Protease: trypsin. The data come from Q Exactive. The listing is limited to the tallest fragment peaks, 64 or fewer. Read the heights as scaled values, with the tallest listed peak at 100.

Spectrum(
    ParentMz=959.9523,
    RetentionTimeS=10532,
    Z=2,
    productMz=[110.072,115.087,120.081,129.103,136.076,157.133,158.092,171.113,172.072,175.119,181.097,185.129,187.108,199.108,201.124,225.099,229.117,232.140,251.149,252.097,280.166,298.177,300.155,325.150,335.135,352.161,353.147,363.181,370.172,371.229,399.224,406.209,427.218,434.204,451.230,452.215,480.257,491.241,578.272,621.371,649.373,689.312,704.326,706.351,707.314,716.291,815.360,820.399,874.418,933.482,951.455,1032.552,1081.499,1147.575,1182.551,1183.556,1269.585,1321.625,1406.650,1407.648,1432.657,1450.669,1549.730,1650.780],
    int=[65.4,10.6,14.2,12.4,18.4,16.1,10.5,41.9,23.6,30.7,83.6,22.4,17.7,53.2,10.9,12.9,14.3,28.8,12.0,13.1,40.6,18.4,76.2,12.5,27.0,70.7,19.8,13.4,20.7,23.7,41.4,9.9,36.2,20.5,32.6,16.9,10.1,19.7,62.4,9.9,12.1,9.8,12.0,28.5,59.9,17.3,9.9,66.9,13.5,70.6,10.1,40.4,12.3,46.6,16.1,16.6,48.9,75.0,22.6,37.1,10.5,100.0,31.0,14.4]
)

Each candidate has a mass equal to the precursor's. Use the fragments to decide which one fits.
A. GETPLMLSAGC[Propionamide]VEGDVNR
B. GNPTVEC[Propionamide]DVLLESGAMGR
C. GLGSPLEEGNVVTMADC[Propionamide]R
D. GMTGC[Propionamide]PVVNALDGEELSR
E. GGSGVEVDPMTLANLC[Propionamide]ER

Candidate B. Count of matched b and y ions: 2 for A, 17 for B, 2 for C, 1 for D and 1 for E.

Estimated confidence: probable, 90%
Peak annotations: 1450.669 is y13, 181.097 is internal PT-H2O, 1321.625 is y12, 352.161 is b4-H2O, 933.482 is y9, 820.399 is y8, 578.272 is y6, 707.314 is y7, 199.108 is internal PT, 1147.575 is y11, 171.113 is internal PT-CO, 280.166 is internal PTV-H2O, 1032.552 is y10, 427.218 is internal PTVE, 451.230 is b5-H2O, 1549.730 is y14, 175.119 is y1, 232.140 is y2, 172.072 is b2, 370.172 is b4, 353.147 is b4-NH3, 491.241 is y5, 298.177 is internal PTV, 716.291 is internal PTVEC[Propionamide]D, 452.215 is b5-NH3, 1650.780 is y15, 229.117 is internal VE, 874.418 is y16++, 363.181 is y3, 252.097 is b3-NH3, 1081.499 is b10-H2O, 201.124 is internal TV, 1432.657 is y13-H2O, 158.092 is y1-NH3